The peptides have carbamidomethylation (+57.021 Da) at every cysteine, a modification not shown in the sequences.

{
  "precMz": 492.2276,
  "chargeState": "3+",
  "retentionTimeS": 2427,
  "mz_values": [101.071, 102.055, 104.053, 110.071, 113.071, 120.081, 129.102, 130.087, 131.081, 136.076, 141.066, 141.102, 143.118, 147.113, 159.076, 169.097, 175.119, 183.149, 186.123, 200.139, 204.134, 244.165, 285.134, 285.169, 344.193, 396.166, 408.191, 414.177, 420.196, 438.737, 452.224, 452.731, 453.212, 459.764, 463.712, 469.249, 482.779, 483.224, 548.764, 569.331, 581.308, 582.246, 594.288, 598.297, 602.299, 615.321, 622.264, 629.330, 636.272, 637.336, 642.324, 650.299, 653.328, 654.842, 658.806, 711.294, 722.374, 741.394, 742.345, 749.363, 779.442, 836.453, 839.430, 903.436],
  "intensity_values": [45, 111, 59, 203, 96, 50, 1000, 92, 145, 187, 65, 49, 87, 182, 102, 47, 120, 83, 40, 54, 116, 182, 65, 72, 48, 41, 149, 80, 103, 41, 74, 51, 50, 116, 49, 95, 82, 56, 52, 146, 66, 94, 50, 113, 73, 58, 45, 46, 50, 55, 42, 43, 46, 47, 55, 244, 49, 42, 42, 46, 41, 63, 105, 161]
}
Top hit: GTEFHPGNNIGM(+15.99)GK
Confidence: 0.99
Alternatives: none found
Formula: C62H95N19O21S; Backbone bonds with an ion: 7 of 13; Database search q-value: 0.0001; Taxon: Bacteroides intestinalis; Residues whose order the peaks leave open: G1-T2, F4-H5, P6-G7, N8-I10, G11-M12
Annotation: [(147.113, "y(1)"), (204.134, "y(2)"), (408.191, "y(4)"), (749.363, "y(7)"), (903.436, "y(9)"), (452.224, "y(9)++"), (594.288, "y(11)++"), (658.806, "y(12)++"), (159.076, "b(2)"), (636.272, "b(12)++"), (129.102, "y(1)-H2O"), (130.087, "y(1)-NH3"), (186.123, "y(2)-H2O"), (344.193, "y(4)-CH4SO"), (650.299, "y(12)-NH3++"), (141.066, "b(2)-H2O"), (131.081, "a(2)"), (396.166, "int EFH-H2O"), (414.177, "int EFH"), (102.055, "Imm-E"), (104.053, "Imm-M"), (110.071, "Imm-H"), (120.081, "Imm-F")]

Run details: The digest was prepared with trypsin. Instrument: Orbitrap Exploris 480; fragmentation: HCD.